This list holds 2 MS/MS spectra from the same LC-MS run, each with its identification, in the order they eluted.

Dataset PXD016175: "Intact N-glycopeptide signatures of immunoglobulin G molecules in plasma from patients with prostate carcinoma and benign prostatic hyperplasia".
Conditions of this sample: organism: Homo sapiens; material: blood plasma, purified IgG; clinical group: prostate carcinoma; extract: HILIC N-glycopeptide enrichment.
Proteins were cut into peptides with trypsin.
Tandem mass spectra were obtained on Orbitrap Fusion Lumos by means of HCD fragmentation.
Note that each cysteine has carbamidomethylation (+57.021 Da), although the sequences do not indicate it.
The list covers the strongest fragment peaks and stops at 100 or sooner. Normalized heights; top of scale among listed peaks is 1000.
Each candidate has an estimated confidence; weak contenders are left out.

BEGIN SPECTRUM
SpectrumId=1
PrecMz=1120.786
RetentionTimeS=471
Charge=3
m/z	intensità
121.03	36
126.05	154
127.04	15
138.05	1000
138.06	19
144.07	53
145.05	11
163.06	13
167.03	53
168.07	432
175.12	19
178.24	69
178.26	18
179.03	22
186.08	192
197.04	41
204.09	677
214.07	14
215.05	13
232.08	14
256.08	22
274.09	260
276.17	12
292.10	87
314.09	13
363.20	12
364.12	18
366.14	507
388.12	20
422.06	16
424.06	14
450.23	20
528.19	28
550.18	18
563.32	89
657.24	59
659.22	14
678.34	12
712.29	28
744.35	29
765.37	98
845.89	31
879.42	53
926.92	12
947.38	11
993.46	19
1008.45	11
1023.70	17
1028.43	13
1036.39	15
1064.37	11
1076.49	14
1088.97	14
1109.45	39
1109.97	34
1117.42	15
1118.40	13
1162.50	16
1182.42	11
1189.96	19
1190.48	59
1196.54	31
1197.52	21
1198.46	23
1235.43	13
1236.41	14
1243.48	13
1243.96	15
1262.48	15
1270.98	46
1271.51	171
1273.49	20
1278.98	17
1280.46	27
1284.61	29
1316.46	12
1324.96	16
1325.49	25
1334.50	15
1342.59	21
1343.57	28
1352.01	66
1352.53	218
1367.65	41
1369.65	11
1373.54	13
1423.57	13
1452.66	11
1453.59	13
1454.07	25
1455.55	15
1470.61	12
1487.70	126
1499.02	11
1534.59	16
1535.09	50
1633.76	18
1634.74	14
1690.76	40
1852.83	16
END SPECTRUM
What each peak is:
y1	175.12
y2	276.17
y3	363.20
y4	450.23
y5	563.32
y6	678.34
y7	765.37
y8	879.42
y9	993.46
HexNAc fragment oxonium	138.05
HexNAc fragment oxonium	144.07
HexNAc-2H2O oxonium	168.07
HexNAc-H2O oxonium	186.08
HexNAc oxonium	204.09
NeuAc-H2O oxonium	274.09
NeuAc oxonium	292.10
HexHexNAc oxonium	366.14
Hex2HexNAc oxonium	528.19
HexHexNAcNeuAc oxonium	657.24
Y1++	744.35
Y2++	845.89
Y3++	926.92
Y5++	1088.97
Y0	1284.61
Y1	1487.70
Y3	1852.83
Best hit: YKNNSDISSTR carrying about 2076 Da of N-glycan of unsettled composition - 0.90

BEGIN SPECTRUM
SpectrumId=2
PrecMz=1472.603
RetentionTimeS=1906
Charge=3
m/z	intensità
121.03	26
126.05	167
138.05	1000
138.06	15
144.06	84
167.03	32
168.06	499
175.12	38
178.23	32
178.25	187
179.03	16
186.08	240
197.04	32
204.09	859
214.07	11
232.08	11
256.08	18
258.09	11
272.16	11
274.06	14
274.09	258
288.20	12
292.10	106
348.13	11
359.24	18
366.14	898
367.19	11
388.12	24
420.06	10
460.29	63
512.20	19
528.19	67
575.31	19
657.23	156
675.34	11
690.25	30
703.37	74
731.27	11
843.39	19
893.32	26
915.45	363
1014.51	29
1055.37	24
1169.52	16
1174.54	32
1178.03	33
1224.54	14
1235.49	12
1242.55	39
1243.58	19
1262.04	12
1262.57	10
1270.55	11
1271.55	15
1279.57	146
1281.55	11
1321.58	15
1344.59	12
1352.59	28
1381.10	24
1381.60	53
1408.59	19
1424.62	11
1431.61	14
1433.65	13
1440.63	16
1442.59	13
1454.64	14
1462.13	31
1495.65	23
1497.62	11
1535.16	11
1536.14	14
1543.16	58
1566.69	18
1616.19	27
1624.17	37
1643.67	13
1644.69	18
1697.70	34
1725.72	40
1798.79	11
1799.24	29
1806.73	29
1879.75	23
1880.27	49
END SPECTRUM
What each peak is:
y1	175.12
y2	288.20
y3	359.24
y4	460.29
y5	575.31
y6	703.37
y8	915.45
y9	1014.51
y10	1174.54
y11	1321.58
y12	1408.59
y13	1495.65
y14	1566.69
b3	272.16
b6	675.34
b13	1440.63
b8-NH3	843.39
HexNAc fragment oxonium	138.05
HexNAc fragment oxonium	144.06
HexNAc-2H2O oxonium	168.06
HexNAc-H2O oxonium	186.08
HexNAc oxonium	204.09
NeuAc-H2O oxonium	274.09
NeuAc oxonium	292.10
HexHexNAc oxonium	366.14
HexHexNAcFuc oxonium	512.20
Hex2HexNAc oxonium	528.19
HexHexNAcNeuAc oxonium	657.23
Y0++	1178.03
Y1++	1279.57
Y1+Fuc++	1352.59
Y2++	1381.10
Y3++	1462.13
Y4++	1543.16
Y5++	1624.17
Y2++ isotope	1381.60
Best hit: GLTFQQN[Glycan:HexNAc4Hex5Fuc1NeuAc1]ASSM[Oxidation]CVPDQDTAIR selected as M+1 - 0.90